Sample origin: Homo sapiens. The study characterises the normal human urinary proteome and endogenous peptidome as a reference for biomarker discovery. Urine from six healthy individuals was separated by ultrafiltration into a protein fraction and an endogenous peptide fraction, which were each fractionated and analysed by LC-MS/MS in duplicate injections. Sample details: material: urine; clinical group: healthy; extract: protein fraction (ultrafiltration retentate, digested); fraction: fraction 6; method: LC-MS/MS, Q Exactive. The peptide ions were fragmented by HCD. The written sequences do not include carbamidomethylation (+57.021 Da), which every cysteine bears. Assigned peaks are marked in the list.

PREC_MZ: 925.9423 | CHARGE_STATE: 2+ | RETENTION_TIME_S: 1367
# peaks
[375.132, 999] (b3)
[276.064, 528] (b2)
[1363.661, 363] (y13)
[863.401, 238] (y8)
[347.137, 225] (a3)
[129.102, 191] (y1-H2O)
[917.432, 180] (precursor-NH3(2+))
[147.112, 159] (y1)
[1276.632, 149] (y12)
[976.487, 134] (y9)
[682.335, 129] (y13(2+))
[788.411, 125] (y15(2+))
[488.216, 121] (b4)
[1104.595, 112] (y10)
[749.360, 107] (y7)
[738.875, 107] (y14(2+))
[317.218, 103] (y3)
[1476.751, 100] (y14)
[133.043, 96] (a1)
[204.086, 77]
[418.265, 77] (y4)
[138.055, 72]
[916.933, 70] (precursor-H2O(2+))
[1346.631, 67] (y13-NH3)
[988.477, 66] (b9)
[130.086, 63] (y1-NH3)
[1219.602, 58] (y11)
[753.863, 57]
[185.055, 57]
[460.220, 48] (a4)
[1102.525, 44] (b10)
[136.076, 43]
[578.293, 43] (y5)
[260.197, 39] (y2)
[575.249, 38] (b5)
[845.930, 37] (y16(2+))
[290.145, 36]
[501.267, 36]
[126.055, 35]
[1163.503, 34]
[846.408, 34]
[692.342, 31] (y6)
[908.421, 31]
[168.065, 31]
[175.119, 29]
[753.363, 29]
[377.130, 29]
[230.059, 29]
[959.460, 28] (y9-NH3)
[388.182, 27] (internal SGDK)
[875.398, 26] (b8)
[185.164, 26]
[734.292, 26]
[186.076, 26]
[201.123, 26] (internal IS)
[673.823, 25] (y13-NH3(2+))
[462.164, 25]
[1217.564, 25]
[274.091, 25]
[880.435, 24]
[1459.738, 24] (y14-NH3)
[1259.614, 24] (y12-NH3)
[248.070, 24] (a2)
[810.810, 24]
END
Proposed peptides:
  CDVISGDKINGNCTGIK, probability 0.99
Chemical formula: C74H127N23O28S2
Calculated monoisotopic mass: 1849.8662 Da
Mass error: +2.1 ppm
Bonds covered: 16 of 16